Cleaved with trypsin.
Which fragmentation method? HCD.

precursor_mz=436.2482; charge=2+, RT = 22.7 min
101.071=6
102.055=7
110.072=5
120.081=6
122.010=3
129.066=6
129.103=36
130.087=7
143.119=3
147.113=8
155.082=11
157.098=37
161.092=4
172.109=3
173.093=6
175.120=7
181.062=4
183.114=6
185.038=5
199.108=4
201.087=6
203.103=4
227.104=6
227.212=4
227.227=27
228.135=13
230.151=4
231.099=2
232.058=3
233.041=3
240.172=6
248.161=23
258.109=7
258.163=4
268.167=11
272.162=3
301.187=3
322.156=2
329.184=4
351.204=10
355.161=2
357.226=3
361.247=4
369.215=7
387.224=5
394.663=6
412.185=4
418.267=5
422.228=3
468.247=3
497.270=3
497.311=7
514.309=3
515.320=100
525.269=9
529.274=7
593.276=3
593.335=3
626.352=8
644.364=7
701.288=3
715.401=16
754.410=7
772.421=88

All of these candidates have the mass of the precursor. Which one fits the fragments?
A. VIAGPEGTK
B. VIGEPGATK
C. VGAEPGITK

C. Compare the matched b and y ions: 3 for A, 3 for B and 11 for C.

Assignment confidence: secure, 99%
Explained peaks: 515.320 = y5, 772.421 = y8, 157.098 = b2, 129.103 = a2, 248.161 = y2, 715.401 = y7, 228.135 = b3, 268.167 = int(PGI), 155.082 = int(PG), 147.113 = y1, 626.352 = y6-H2O, 102.055 = Imm-E, 258.109 = int(GAE), 369.215 = int(PGIT), 754.410 = y8-H2O, 130.087 = y1-NH3, 497.311 = y5-H2O, 644.364 = y6, 101.071 = int(GA-CO), 173.093 = int(AE-CO), 129.066 = int(GA), 201.087 = int(AE), 227.104 = int(EP), 418.267 = y4, 258.163 = y5²⁺, 361.247 = y3, 230.151 = y2-H2O, 199.108 = int(EP-CO), 272.162 = int(GIT), 355.161 = int(GAEP)